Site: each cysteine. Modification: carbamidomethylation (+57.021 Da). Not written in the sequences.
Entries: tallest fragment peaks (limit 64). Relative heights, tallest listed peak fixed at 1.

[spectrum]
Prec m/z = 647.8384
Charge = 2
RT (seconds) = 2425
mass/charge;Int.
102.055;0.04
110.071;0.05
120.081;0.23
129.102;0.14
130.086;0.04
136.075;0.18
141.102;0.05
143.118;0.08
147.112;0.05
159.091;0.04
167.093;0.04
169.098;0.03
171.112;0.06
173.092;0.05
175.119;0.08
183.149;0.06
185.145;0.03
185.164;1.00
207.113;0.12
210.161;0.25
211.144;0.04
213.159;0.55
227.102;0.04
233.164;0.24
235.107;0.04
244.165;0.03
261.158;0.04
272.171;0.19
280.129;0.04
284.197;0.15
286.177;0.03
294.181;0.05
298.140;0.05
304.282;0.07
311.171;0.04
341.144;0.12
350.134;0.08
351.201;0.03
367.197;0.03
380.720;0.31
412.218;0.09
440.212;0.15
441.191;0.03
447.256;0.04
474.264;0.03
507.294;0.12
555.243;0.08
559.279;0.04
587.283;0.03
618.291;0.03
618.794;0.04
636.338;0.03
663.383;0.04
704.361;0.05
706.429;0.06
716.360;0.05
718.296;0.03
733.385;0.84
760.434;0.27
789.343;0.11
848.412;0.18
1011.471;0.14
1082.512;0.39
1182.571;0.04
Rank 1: IVAYDPENVFK
Probability: 0.99
Modifications: none | Monoisotopic mass: 1293.6605 Da | Precursor error: +1.3 ppm | Intensity explained: 64% | Protein: Putative Hit family protein involved in cell-cycle regulation (TGGT1_243580, A0A125YTN5) | Organism: Toxoplasma gondii | Observed mass: 1293.662 Da
Matched peaks: 102.06 E immonium | 120.08 F immonium | 129.10 y1-H2O+ | 130.09 y1-NH3+ | 136.08 Y immonium | 143.12 int. VA-CO | 147.11 y1+ | 171.11 int. VA | 185.16 a2+ | 207.11 int. AY-CO | 213.16 b2+ | 227.10 int. PE | 235.11 int. AY | 284.20 b3+ | 294.18 y2+ | 341.14 int. PEN | 350.13 int. AYD | 367.20 y6++ | 440.21 int. PENV | 447.26 b4+ | 507.29 y4+ | 587.28 int. PENVF | 636.34 y5+ | 716.36 y6-NH3+ | 733.39 y6+ | 848.41 y7+ | 1011.47 y8+ | 1082.51 y9+

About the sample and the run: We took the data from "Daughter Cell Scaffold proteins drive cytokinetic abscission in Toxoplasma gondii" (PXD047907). Origin (species): Toxoplasma gondii GT1. Sample conditions: material: tachyzoites. The peptides come from proteins digested with trypsin. The instrument in this experiment was Q Exactive.